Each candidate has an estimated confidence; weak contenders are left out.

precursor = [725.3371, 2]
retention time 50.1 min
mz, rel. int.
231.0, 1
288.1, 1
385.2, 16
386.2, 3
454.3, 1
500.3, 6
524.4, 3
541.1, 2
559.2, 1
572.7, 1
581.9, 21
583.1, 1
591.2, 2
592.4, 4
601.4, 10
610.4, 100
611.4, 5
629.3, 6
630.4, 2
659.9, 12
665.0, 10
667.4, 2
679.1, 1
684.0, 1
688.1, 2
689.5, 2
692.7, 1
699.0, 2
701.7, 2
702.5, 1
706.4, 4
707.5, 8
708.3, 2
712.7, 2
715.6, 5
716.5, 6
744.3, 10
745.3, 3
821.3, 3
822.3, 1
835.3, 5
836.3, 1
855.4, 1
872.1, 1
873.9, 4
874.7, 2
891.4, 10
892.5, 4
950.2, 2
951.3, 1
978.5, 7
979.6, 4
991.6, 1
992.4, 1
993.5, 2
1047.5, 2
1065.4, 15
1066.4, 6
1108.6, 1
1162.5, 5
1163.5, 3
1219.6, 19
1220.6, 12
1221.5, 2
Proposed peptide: MVGPSSFDEDPLR
ID confidence: 99%
Mods: none
Residues the ladder does not order: P4-S5, D10-R13
Peak assignments:
500.3	y4
629.3	y5
744.3	y6
891.4	y7
978.5	y8
581.9	y10++
1219.6	y11
610.4	y11++
659.9	y12++
559.2	b6
706.4	b7
821.3	b8
601.4	y11-H2O++
385.2	b4 or y3
1065.4	b10 or y9
716.5	precursor-H2O++
630.4	y5 13C
745.3	y6 13C
822.3	b8 13C
892.5	y7 13C
979.6	y8 13C
1220.6	y11 13C

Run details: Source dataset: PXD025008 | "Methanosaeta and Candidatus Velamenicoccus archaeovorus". Proteolysis was carried out with trypsin. MS2 spectra: CID, acquired on LTQ Orbitrap Velos. Fragments were measured at unit resolution, so match them within 0.5 m/z.